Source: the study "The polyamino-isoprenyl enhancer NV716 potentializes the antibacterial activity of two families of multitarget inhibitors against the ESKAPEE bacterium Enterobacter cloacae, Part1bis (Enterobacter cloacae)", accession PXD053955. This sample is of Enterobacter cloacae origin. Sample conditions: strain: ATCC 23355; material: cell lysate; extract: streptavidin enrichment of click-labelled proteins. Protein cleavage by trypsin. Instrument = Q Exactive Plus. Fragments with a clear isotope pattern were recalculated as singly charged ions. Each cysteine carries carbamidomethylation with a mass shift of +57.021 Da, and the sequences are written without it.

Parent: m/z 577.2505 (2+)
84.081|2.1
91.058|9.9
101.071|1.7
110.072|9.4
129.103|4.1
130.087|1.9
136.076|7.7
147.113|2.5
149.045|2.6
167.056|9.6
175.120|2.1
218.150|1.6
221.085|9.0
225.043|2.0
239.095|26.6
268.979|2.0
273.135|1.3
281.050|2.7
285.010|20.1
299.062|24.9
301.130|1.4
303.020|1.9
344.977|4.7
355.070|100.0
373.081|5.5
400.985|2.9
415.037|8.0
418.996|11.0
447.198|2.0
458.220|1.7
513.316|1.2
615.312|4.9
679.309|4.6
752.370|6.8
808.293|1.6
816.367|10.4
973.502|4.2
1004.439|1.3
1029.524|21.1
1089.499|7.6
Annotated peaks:
  147.113 y1
  218.150 y2
  679.309 y6
  816.367 y7
  808.293 b7
  129.103 y1-H2O
  130.087 y1-NH3
  615.312 y6-CH4SO
  752.370 y7-CH4SO
  84.081 immonium K-NH3
  101.071 immonium Q
  110.072 immonium H
  136.076 immonium Y
Potential peptides: {"SSYHADM[Oxidation]QAK": "90%"}
Molecular formula: C47H72N14O18S | Calculated mass: 1152.4870 Da | Mass error: -0.5 ppm | Intensity explained: 17% | Bond coverage: 5 of 9 | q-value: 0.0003 | Measured neutral mass: 1152.486 Da | Residues whose order the peaks leave open: S1-Y3, A5-M7